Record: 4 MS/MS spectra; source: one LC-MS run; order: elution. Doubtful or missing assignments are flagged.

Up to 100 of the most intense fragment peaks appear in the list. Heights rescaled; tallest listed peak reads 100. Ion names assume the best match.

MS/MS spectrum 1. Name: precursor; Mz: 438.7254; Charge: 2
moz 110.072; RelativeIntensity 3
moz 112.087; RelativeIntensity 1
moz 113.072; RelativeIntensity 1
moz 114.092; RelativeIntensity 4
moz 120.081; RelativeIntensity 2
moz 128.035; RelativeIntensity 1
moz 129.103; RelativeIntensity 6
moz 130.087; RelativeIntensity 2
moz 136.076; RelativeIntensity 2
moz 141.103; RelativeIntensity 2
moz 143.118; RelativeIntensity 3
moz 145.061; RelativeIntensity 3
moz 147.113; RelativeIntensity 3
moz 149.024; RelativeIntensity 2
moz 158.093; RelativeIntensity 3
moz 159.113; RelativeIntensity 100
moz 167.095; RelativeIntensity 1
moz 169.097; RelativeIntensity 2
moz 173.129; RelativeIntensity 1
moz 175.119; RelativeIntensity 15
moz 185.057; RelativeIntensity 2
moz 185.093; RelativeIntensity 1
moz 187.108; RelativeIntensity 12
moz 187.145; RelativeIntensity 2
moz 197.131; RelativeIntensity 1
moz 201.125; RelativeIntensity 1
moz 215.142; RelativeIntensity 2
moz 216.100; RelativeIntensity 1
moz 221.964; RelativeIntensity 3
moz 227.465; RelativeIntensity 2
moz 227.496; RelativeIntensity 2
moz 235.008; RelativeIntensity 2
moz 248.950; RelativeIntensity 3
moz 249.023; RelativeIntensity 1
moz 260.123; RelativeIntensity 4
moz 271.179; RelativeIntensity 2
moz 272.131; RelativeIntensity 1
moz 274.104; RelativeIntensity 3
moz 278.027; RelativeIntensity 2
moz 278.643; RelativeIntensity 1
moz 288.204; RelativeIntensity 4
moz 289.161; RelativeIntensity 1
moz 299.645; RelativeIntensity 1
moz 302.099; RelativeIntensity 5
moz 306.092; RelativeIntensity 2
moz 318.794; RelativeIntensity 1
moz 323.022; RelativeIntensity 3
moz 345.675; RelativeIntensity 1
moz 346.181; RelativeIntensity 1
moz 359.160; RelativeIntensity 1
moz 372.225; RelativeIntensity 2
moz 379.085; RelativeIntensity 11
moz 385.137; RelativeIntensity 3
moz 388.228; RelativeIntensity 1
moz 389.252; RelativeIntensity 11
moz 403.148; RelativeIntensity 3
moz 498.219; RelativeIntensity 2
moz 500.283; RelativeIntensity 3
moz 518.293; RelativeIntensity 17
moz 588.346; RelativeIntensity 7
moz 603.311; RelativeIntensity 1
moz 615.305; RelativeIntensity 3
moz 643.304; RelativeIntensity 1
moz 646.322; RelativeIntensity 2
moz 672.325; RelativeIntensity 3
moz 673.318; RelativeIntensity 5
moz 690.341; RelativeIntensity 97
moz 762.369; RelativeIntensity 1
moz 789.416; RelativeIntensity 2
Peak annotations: a2 (159.113), y5 (690.341), y4 (518.293), y1 (175.119), b2 (187.108), y3 (389.252), y5-NH3 (673.318), int D[+57.0215]E (302.099), y2 (288.204), y1-NH3 (158.093), y5-H2O (672.325), int D[+57.0215]E-CO (274.104), int D[+57.0215]ET-H2O (385.137), int D[+57.0215]ET (403.148), y4-H2O (500.283), int TL-CO (187.145), y3-NH3 (372.225), y6 (789.416), int TL (215.142), y2-NH3 (271.179), b2-H2O (169.097), b3 (359.160), R-NH3 immonium (112.087), y5++ (345.675)
Interpretation: SVD[+57.0215]ETLR 90%

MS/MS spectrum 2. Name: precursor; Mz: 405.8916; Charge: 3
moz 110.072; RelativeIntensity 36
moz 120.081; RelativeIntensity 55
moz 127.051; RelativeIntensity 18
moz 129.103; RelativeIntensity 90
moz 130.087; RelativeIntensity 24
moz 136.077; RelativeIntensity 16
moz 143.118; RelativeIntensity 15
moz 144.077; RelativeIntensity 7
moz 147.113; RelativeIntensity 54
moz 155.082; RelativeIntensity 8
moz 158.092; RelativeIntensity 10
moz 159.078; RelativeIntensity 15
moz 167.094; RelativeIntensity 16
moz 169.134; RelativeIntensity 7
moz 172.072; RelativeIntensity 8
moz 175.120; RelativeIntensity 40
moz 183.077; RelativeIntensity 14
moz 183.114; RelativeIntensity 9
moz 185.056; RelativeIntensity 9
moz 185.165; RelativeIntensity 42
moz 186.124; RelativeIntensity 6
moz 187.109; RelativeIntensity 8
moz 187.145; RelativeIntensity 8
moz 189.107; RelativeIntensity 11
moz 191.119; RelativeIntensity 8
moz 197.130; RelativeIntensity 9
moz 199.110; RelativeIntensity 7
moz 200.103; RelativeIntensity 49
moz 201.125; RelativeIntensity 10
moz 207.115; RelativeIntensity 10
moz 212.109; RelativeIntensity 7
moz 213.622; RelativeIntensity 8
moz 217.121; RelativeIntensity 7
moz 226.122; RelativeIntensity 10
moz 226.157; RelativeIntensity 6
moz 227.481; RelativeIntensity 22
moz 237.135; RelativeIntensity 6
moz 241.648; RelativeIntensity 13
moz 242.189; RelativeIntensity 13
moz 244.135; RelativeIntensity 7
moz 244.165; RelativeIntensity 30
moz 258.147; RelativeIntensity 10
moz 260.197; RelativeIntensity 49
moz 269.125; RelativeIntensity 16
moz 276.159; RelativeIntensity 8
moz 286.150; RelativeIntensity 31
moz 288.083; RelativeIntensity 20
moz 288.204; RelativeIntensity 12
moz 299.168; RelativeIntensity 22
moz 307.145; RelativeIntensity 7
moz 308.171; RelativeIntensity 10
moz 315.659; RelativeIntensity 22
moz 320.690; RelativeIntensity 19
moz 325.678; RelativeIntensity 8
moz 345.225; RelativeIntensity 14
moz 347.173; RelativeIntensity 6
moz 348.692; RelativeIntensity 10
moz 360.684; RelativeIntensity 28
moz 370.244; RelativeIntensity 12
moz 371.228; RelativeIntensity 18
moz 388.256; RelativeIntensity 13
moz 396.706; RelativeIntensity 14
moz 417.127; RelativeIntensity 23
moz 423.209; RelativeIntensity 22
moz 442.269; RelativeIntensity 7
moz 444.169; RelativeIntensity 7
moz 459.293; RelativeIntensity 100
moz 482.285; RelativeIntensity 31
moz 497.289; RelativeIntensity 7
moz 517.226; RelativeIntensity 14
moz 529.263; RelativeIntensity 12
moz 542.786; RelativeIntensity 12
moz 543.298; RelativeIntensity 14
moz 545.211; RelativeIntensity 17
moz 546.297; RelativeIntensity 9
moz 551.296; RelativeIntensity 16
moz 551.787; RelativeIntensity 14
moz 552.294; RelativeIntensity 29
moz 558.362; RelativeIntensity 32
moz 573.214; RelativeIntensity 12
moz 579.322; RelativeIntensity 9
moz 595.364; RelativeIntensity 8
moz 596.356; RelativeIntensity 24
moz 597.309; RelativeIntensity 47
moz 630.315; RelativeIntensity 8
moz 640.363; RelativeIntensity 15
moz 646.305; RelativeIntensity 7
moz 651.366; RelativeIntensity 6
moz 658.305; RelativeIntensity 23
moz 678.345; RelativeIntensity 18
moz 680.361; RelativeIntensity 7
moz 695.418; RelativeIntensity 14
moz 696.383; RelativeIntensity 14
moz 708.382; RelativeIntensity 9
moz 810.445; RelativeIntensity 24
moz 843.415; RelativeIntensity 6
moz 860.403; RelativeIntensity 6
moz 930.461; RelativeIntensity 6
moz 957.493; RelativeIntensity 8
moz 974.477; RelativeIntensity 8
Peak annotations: y4 (459.293), y1-H2O (129.103), y1 (147.113), y2 (260.197), y5 (558.362), y1-NH3 (130.087), int D[+57.0215]DE (417.127), b5 (658.305), y3-NH3 (371.228), y9++ (551.787), b2 (242.189), y3 (388.256), b4 (529.263), y9-H2O++ (542.786), y3-H2O (370.244), y8 (974.477), b3-NH3++ (199.110), y4-NH3 (442.269)
Interpretation: LKD[+57.0215]DEVAQLK 35%; LKDD[+57.0215]EVAQLK 35%; other 30%
Localization is not certain.

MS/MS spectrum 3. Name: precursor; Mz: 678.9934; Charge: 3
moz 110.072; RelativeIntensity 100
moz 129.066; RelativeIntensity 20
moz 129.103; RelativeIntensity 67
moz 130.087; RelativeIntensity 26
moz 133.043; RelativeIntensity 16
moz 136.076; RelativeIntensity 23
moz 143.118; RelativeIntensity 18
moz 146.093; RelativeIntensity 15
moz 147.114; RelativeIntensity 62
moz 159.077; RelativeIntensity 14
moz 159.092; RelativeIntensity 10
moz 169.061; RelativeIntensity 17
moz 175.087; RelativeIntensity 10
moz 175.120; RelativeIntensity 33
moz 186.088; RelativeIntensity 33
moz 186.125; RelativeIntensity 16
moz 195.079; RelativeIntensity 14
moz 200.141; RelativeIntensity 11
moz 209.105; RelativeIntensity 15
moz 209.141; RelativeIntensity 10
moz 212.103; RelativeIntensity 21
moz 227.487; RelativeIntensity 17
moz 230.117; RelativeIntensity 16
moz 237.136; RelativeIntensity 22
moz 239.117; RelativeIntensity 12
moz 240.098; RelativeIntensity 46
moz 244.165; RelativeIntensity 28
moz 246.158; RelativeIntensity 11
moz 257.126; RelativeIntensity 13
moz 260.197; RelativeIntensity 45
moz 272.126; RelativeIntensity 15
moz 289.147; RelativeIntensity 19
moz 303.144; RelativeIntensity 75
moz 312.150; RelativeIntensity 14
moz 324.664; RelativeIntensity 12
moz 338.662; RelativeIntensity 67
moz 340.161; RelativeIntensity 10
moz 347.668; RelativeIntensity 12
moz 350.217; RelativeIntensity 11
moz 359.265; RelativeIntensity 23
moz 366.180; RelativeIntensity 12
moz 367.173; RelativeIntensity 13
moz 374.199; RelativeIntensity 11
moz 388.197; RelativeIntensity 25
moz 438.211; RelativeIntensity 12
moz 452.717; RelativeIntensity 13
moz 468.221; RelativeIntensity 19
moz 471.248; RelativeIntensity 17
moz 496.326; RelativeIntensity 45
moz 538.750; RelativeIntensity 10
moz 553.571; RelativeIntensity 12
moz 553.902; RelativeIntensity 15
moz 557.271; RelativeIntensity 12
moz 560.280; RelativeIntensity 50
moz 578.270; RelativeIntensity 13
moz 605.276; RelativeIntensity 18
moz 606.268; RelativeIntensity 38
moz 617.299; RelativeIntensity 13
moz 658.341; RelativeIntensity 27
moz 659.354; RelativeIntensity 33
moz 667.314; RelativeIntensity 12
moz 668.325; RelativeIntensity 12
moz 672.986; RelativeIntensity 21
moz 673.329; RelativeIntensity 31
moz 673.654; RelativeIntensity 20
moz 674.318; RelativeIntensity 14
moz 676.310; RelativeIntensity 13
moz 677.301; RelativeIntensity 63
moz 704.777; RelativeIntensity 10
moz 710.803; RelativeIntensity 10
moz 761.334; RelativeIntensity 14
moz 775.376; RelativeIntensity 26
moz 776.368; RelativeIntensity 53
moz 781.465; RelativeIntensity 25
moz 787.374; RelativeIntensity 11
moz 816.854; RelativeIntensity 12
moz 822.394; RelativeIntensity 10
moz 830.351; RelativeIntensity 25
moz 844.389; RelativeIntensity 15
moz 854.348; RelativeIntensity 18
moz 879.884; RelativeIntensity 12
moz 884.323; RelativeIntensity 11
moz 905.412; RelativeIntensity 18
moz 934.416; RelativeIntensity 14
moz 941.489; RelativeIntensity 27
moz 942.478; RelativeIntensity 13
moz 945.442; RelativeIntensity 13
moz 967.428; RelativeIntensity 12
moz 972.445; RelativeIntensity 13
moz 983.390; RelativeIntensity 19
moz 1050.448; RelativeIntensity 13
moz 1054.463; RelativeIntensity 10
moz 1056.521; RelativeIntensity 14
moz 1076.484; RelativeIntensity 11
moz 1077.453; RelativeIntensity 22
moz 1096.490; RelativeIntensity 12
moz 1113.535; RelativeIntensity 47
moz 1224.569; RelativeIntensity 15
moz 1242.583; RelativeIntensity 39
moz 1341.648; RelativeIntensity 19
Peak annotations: H immonium (110.072), b5-H2O++ (303.144), b6-H2O++ (338.662), y1-H2O (129.103), b6-NH3 (677.301), y1 (147.114), b7-NH3 (776.368), y9 (1113.535), b2-NH3 (240.098), y2 (260.197), y4 (496.326), y10 (1242.583), b5-NH3 (606.268), y7 (941.489), y13++ (775.376), y1-NH3 (130.087), b14-NH3++ (830.351), b7-H2O++ (388.197), y6 (781.465), y3 (359.265), b10-NH3 (1077.453), int HV (237.136), precursor-H2O+++ (672.986), y11 (1341.648), b4-H2O (468.221), b8-NH3 (905.412), b5-H2O (605.276), y7++ (471.248), C(cam) immonium (133.043), int HA (209.105), y10-H2O (1224.569), b5++ (312.150), b13-H2O++ (761.334), y8 (1056.521), int TQH (367.173), y16-NH3++ (945.442), b6-H2O (676.310), b8-H2O++ (452.717), b2 (257.126), b6++ (347.668), y9++ (557.271), b15-NH3++ (879.884), int TQHA (438.211), b2-H2O (239.117), b10-H2O (1076.484), int IHV (350.217), b10-H2O++ (538.750), b12-H2O++ (704.777), b3-H2O (340.161), int HV-CO (209.141)
Interpretation: QQTQHAVEGDC[+57.0215]D[+57.0215]IHVLK 75%; other 25%

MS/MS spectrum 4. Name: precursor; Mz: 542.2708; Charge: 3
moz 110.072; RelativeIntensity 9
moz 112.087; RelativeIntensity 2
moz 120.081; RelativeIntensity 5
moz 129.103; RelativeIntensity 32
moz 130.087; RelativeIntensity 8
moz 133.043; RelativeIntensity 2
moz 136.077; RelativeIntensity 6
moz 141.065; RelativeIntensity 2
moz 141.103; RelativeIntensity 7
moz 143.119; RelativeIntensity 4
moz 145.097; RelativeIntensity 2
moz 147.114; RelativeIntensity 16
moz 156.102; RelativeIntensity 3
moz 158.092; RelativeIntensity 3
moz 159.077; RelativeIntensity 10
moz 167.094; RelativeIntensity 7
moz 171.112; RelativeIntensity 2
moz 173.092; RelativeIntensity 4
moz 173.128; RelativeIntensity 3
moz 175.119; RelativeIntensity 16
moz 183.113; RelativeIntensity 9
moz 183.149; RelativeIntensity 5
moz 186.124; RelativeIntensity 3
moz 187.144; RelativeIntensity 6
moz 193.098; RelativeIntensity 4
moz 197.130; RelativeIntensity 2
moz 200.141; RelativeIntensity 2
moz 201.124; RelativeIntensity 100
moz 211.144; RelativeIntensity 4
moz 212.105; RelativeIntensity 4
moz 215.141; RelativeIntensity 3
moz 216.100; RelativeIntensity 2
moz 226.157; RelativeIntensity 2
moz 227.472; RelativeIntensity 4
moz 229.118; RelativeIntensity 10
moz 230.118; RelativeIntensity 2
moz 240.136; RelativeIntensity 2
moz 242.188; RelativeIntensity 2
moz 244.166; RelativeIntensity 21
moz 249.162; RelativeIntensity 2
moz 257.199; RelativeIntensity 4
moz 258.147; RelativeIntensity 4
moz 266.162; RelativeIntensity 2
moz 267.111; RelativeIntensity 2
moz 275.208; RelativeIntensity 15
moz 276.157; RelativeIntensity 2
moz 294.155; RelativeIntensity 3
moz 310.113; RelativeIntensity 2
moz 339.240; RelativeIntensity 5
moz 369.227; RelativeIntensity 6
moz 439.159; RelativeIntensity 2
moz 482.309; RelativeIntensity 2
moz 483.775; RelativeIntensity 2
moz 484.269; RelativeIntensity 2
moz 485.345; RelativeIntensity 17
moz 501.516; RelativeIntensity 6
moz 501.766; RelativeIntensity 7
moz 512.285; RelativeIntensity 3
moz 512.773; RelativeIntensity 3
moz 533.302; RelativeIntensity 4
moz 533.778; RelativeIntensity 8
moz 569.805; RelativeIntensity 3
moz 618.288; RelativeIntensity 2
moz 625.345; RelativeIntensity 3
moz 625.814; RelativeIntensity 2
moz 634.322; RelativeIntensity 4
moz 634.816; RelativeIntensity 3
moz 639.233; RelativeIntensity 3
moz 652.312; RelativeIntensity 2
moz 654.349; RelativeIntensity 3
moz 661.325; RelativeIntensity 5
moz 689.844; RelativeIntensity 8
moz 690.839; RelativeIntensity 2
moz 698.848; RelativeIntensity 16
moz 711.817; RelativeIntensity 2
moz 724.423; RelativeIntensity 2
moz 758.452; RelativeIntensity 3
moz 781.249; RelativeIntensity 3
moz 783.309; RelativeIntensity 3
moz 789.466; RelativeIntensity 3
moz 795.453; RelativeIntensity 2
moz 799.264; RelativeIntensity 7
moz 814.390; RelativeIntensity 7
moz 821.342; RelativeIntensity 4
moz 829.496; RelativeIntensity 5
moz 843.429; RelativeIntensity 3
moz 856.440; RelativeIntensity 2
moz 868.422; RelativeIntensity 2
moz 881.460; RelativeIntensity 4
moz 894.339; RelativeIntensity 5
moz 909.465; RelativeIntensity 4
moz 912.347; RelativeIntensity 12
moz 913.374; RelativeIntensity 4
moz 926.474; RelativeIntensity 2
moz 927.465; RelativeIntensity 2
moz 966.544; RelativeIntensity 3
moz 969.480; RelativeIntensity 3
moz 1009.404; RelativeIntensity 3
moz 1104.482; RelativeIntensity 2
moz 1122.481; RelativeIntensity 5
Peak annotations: a2 (201.124), y1-H2O (129.103), y4 (485.345), y1 (147.114), y11++ (698.848), y2 (275.208), b2 (229.118), H immonium (110.072), y11-H2O++ (689.844), y1-NH3 (130.087), y7 (829.496), int PIK (339.240), y10++ (634.322), y2-H2O (257.199), y9++ (569.805), y6 (758.452), y8 (966.544), y8++ (483.775), C(cam) immonium (133.043), int ED[+57.0215]H (439.159), y10-NH3++ (625.814)
Interpretation: DLEED[+57.0215]HAC[+57.0215]IPIKK 50%; DLEEDH[+57.0215]AC[+57.0215]IPIKK 20%; other 30%
Localization is not certain.

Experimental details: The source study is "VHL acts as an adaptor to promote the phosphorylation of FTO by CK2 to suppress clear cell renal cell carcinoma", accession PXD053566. The sample was obtained from Homo sapiens. The study asks how loss of the VHL E3 ligase drives clear cell renal cell carcinoma, and proposes that VHL binds the m6A demethylase FTO and acts as an adaptor for CK2 phosphorylation of FTO. Two proteomics runs are deposited, likely from interaction or phosphorylation analysis of cultured cells. The proteins were cleaved with trypsin. The peptide ions were fragmented by HCD; the mass spectrometer was Q Exactive HF.